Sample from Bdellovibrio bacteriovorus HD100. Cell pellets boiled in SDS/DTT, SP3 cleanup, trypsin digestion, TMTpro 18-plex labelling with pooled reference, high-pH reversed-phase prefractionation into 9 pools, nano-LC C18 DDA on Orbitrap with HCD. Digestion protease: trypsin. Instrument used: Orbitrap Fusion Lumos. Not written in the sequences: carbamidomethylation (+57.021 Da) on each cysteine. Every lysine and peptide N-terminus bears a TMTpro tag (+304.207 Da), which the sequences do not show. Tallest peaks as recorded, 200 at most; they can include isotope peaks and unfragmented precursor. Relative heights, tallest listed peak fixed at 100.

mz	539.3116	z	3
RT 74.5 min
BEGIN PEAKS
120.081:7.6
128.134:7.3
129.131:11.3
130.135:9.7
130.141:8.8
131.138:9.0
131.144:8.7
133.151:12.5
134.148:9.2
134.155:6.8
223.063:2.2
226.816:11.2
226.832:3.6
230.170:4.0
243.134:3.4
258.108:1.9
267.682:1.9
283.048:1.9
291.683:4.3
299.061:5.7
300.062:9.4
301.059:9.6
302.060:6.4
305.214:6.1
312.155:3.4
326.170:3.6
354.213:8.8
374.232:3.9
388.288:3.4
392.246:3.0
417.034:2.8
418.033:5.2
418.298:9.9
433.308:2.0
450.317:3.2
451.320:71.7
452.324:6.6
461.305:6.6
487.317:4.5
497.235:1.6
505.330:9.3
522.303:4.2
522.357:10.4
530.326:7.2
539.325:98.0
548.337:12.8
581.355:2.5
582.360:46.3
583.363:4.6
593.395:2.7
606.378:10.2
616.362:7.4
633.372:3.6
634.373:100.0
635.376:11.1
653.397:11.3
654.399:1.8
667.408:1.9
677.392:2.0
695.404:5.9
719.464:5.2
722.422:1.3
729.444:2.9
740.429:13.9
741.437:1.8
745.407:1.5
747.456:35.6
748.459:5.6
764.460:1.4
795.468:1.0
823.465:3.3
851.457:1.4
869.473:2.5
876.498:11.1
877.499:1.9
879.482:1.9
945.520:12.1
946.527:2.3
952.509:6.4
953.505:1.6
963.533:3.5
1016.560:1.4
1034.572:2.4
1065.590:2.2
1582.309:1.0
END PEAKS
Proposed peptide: LSEIESAMK
Assignment confidence: 0.99
Modifications: only the fixed ones
Molecular formula: C58[13C]14H124N12[15N]4O22S
Monoisotopic mass: 1614.9148 Da
Error: -1.1 ppm
Intensity explained: 64%
Bond coverage: 8 of 8
Source protein: Xanthine dehydrogenase (xdhA, Q6MJY3)
Precursor neutral mass: 1614.913 Da
Peaks accounted for: 128.134 (tag reporter) | 129.131 (tag reporter) | 130.135 (tag reporter) | 130.141 (tag reporter) | 131.138 (tag reporter) | 131.144 (tag reporter) | 133.151 (tag reporter) | 134.148 (tag reporter) | 134.155 (tag reporter) | 243.134 (int. EI) | 291.683 (y2^2) | 305.214 (cleaved tag) | 418.298 (b1) | 433.308 (y1-H2O) | 451.320 (y1) | 452.324 (y1+i) | 487.317 (b2-H2O) | 505.330 (b2) | 582.360 (y2) | 583.363 (y2+i) | 606.378 (a3) | 616.362 (b3-H2O) | 634.373 (b3) | 635.376 (b3+i) | 653.397 (y3) | 654.399 (y3+i) | 719.464 (a4) | 722.422 (y4-H2O) | 729.444 (b4-H2O) | 740.429 (y4) | 741.437 (y4+i) | 747.456 (b4) | 748.459 (b4+i) | 851.457 (y5-H2O) | 869.473 (y5) | 876.498 (b5) | 877.499 (b5+i) | 945.520 (b6-H2O) | 946.527 (b6-H2O+i) | 963.533 (b6) | 1016.560 (b7-H2O) | 1034.572 (b7)
Likely interfering peptide: GVSFQELPIDGNAAK (4+), giving 461.305 (b2) | 522.357 (y2) | 548.337 (b3) | 593.395 (y3) | 695.404 (b4) | 764.460 (y5) | 823.465 (b5) | 879.482 (y6) | 952.509 (b6) | 1065.590 (b7)